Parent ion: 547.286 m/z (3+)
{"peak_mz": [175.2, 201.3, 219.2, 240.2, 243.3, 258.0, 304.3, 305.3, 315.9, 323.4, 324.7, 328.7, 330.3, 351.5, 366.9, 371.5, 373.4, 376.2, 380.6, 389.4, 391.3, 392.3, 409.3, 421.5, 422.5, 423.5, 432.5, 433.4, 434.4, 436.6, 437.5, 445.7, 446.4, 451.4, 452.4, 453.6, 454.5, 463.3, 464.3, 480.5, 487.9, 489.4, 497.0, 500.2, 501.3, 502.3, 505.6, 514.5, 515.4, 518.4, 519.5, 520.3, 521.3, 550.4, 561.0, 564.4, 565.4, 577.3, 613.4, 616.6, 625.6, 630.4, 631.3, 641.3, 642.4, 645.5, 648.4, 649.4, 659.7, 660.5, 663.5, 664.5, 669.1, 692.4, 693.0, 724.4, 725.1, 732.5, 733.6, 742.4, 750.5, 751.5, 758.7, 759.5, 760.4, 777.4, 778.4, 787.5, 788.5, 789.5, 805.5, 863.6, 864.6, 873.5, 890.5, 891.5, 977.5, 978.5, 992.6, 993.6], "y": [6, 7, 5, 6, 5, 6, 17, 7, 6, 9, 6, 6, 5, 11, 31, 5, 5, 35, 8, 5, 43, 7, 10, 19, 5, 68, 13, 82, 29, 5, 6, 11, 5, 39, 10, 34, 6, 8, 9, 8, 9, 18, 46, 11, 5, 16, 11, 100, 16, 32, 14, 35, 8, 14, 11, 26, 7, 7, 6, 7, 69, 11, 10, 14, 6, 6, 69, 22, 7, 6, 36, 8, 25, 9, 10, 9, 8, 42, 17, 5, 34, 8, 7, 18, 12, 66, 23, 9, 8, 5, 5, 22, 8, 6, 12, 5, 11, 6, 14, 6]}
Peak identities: 175.2 = y1 | 304.3 = y2 | 391.3 = y3 | 520.3 = y4 | 648.4 = y5 | 324.7 = y5^2+ | 777.4 = y6 | 389.4 = y6^2+ | 890.5 = y7 | 445.7 = y7^2+ | 977.5 = y8 | 489.4 = y8^2+ | 463.3 = b2 | 550.4 = b3 | 663.5 = b4 | 750.5 = b5 | 863.6 = b6 | 432.5 = b6^2+ | 992.6 = b7 | 497.0 = b7^2+ | 561.0 = b8^2+ | 625.6 = b9^2+ | 669.1 = b10^2+ | 502.3 = y4-18 | 630.4 = y5-18 | 480.5 = y8-18^2+ | 645.5 = b4-18 | 732.5 = b5-18 | 423.5 = b6-18^2+ | 487.9 = b7-18^2+ | 724.4 = b11-18^2+ | 392.3 = y3 13C | 521.3 = y4 13C | 649.4 = y5 13C | 664.5 = b4 13C | 751.5 = b5 13C | 778.4 = y6 13C | 864.6 = b6 13C | 891.5 = y7 13C | 978.5 = y8 13C | 993.6 = b7 13C
Putative peptide: [iTRAQ8plex]-ASSLSLEQESER, very strong, 99%
Modifications: an iTRAQ 8-plex tag on the N-terminus | Matched intensity: 51% | Bond coverage: 10 of 11 | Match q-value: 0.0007 | Protein: Condensin-2 complex subunit D3 (Ncapd3, A0A140UHX3)

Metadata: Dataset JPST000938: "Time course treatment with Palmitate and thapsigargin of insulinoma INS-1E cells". This one is from Rattus rattus. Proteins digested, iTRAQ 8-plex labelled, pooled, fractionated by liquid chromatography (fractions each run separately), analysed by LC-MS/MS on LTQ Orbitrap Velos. Protease: trypsin. The peptide ions were fragmented by CID; the mass spectrometer was LTQ Orbitrap Velos. Fragment m/z values are accurate only to about 0.5.